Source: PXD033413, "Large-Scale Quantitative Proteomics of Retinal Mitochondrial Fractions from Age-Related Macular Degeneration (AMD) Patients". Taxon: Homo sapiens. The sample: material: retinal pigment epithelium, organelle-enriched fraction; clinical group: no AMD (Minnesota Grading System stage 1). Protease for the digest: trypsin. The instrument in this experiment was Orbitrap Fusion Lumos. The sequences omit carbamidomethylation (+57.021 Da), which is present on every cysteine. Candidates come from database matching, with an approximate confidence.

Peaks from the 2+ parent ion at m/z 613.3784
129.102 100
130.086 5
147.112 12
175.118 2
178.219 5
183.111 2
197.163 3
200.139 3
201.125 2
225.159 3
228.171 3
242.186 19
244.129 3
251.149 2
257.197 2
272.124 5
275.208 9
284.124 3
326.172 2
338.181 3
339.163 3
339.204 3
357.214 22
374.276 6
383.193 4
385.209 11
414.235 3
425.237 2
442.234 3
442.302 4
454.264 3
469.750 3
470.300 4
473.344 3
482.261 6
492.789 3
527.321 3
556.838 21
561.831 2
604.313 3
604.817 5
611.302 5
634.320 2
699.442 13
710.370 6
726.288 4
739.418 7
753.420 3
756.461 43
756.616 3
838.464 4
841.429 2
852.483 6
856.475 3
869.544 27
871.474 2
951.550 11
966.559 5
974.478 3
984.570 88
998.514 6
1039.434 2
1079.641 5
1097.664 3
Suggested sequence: LKDIGPEVVKK (firm)
Mods: none; Molecular formula: C56H100N14O16; Bond coverage: 9 of 10; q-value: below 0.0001; Protein's organism: Homo sapiens; Measured neutral mass: 1224.742 Da; Stretches of unproven order: P6-E7
Interpreted peaks: 129.102 [y1-H2O+], 130.086 [y1-NH3+], 147.112 [y1+], 225.159 [b2-NH3+], 228.171 [internal-VK], 242.186 [b2+], 244.129 [internal-KD], 257.197 [y2-H2O+], 275.208 [y2+], 284.124 [internal-GPE], 326.172 [internal-PEV], 339.204 [b3-H2O+], 357.214 [b3+], 374.276 [y3+], 383.193 [internal-DIGP], 414.235 [internal-KDIG], 425.237 [internal-PEVV], 442.302 [a4+], 470.300 [b4+], 473.344 [y4+], 492.789 [y9++], 527.321 [b5+], 556.838 [y10++], 699.442 [y6+], 753.420 [b7+], 756.461 [y7+], 852.483 [b8+], 869.544 [y8+], 951.550 [b9+], 966.559 [y9-H2O+], 984.570 [y9+], 1079.641 [b10+]